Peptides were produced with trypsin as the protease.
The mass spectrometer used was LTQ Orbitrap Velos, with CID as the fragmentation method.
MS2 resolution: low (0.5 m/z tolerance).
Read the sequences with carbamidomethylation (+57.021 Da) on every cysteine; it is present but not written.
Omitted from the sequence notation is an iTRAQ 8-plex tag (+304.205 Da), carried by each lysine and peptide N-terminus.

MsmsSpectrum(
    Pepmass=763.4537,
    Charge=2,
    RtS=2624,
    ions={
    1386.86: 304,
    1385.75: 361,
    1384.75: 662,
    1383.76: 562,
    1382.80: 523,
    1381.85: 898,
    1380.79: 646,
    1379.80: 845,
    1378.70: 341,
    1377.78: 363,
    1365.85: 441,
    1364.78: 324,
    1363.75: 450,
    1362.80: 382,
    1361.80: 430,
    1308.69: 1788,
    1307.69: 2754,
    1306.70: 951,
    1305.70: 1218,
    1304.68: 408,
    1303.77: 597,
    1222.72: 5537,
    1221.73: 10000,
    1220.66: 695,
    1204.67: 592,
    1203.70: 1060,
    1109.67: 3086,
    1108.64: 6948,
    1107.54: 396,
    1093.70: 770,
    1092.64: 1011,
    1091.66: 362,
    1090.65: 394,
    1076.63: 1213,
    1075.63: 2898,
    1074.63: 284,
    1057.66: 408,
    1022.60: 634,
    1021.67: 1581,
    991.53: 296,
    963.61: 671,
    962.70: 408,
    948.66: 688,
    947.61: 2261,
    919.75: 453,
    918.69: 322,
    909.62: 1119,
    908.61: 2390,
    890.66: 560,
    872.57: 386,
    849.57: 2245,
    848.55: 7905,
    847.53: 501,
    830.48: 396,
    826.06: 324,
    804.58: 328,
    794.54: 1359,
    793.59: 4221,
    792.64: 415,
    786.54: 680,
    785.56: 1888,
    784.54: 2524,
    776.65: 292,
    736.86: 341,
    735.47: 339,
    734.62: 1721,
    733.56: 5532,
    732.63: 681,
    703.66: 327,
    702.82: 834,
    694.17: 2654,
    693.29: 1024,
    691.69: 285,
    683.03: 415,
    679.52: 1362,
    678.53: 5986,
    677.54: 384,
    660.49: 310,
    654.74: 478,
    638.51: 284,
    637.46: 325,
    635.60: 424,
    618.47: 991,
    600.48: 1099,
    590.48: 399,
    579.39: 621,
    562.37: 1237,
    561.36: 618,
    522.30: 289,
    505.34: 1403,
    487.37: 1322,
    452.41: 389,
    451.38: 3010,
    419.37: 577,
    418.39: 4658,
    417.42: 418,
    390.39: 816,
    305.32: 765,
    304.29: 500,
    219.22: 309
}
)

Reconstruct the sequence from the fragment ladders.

The precursor ion (m/z 763.4537, charge 2+) has a neutral mass of 1524.893 Da.

The y series goes from the C-terminus, and its starting value is water plus a proton (19.018):
y1 451.38: +432.36 = K(+304.21)
y2 579.39: +128.01 = Q
y3 678.53: +99.14 = V
y4 793.59: +115.06 = D
y5 908.61: +115.02 = D
y6 1021.67: +113.06 = L/I
y7 1108.64: +86.97 = S
The gap from the last y ion to the whole peptide (MH+) is 417.26, which corresponds to L/I with the terminal +304.21

The b series is read from the N-terminus and starts from a proton (1.007):
b1 418.39: +417.38 = L/I with the terminal +304.21
b2 505.34: +86.95 = S
b3 618.47: +113.13 = L/I
b4 733.56: +115.09 = D
b5 848.55: +114.99 = D
b6 947.61: +99.06 = V
b7 1075.63: +128.02 = Q
Delta mass, final b ion to full peptide (MH+ minus water): 432.26 = K(+304.21)

The peptide in the match is LSLDDVQK, at 1524.897 Da by calculation. The masses do not tell L from I, so that choice is not read from the ladders.

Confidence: 0.99
Peak identities:
* 390.39 = a1
* 418.39 = b1
* 419.37 = b1 13C
* 451.38 = y1
* 452.41 = y1 13C
* 487.37 = b2-H2O
* 505.34 = b2
* 561.36 = y2-H2O
* 562.37 = y2-NH3
* 579.39 = y2
* 590.48 = a3
* 600.48 = b3-H2O
* 618.47 = b3
* 660.49 = y3-H2O
* 678.53 = y3
* 679.52 = y3 13C
* 733.56 = b4
* 734.62 = b4 13C
* 793.59 = y4
* 794.54 = y4 13C
* 830.48 = b5-H2O
* 848.55 = b5
* 849.57 = b5 13C
* 890.66 = y5-H2O
* 908.61 = y5
* 909.62 = y5 13C
* 947.61 = b6
* 948.66 = b6 13C
* 1021.67 = y6
* 1022.60 = y6 13C
* 1057.66 = b7-H2O
* 1075.63 = b7
* 1076.63 = b7 13C
* 1090.65 = y7-H2O
* 1108.64 = y7
* 1109.67 = y7 13C